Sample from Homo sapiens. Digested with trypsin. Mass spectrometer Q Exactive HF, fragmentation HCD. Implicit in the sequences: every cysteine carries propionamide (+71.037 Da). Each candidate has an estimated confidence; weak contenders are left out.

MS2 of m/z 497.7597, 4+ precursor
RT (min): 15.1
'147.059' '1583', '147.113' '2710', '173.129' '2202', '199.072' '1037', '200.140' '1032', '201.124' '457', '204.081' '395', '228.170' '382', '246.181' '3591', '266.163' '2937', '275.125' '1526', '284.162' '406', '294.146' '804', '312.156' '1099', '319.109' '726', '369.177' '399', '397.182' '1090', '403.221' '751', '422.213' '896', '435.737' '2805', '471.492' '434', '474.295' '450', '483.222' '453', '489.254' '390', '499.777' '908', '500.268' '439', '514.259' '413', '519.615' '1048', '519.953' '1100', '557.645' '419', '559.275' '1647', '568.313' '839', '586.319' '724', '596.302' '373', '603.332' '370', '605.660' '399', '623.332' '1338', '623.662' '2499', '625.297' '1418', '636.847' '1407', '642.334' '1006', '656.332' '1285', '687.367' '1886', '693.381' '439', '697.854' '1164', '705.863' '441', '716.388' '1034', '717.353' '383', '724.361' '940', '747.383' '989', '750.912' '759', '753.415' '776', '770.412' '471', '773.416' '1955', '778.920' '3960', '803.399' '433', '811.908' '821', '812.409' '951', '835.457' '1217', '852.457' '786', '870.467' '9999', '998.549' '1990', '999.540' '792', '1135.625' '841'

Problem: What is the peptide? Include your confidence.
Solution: CGSLGNIHHKPGGGQVEVK [99%]

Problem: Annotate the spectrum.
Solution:
147.11: y1
246.18: y2
474.30: y4
716.39: y7
773.42: y8
870.47: y9
435.74: y9^2+
998.55: y10
499.78: y10^2+
1135.63: y11
568.31: y11^2+
636.85: y12^2+
693.38: y13^2+
778.92: y15^2+
519.62: y15^3+
835.46: y16^2+
586.32: y17^3+
319.11: b3
228.17: y2-H2O
642.33: y6-NH3
852.46: y9-H2O
770.41: y15-NH3^2+
656.33: b13-H2O^2+
147.06: a1
204.08: a2
173.13: int SL-CO
201.12: int SL
266.16: int HK
275.13: int HH
397.18: int PGGGQ
403.22: int HHK
422.21: int GNIH
519.95: y15^3+ M+1

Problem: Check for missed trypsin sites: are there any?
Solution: No, none.